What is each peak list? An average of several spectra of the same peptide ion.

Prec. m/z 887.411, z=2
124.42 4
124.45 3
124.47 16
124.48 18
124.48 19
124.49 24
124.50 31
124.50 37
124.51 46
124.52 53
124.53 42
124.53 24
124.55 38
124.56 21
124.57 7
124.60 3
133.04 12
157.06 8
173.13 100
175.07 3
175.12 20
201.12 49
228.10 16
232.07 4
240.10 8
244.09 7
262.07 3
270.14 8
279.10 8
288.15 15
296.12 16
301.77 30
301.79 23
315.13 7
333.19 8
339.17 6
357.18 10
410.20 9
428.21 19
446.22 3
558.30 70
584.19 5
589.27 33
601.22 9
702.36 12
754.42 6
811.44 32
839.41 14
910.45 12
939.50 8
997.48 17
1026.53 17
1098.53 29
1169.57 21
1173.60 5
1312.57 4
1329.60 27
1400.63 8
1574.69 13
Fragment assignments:
  175.12 y1
  333.19 y3
  558.30 y5
  754.42 y7
  811.44 y8
  939.50 y9
  1026.53 y10
  1173.60 y11
  601.22 b5
  240.10 b2-H2O
  584.19 b5-NH3
Proposed peptide: (ac)-SQDNNFSQGPVPQSAR (99%)
Modifications: acetylation on the N-terminus | Chemical formula: C73H112N24O28 | Theoretical neutral mass: 1772.8078 Da | Explained intensity: 17% | Bond coverage: 8 of 15 | Protein's organism: Escherichia coli | Order not fixed by the main ion series: S1-N5, P10-V11, P12-Q13, S14-A15

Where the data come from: Biological source: Escherichia coli. Fragmentation type: HCD.